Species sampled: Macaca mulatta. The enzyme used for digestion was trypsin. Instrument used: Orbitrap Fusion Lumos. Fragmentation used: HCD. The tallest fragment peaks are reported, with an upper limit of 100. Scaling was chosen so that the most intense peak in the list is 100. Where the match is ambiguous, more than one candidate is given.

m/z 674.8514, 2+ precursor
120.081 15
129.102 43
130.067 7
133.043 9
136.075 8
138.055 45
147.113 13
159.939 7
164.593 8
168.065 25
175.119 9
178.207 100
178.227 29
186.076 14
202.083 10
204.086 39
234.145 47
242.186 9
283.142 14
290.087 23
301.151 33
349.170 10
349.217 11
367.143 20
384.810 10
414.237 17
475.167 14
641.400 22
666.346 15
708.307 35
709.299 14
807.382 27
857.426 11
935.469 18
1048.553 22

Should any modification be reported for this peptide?
Yes, specifically deamidation on N10.

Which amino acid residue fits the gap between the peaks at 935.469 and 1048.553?
The step is 113.084; leucine or isoleucine (L/I) has residue mass 113.084 and matches it.

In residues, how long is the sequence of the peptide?
It has 12 residues.

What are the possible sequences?
#1 NSVIKVPMMN(deam)SK, almost certain, 99%

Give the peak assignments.
129.102 y1-H2O; 147.113 y1; 202.083 b2; 234.145 y2; 283.142 b3-H2O; 301.151 b3; 349.170 y3; 414.237 b4; 475.167 PMMN(deam) internal; 641.400 b6; 666.346 prec-NH3^2+; 708.307 y6; 807.382 y7; 935.469 y8; 1048.553 y9

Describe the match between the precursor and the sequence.
Theoretical m/z 674.8518; mass error -0.6 ppm.

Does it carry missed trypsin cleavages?
1, on the C-terminal side of K5.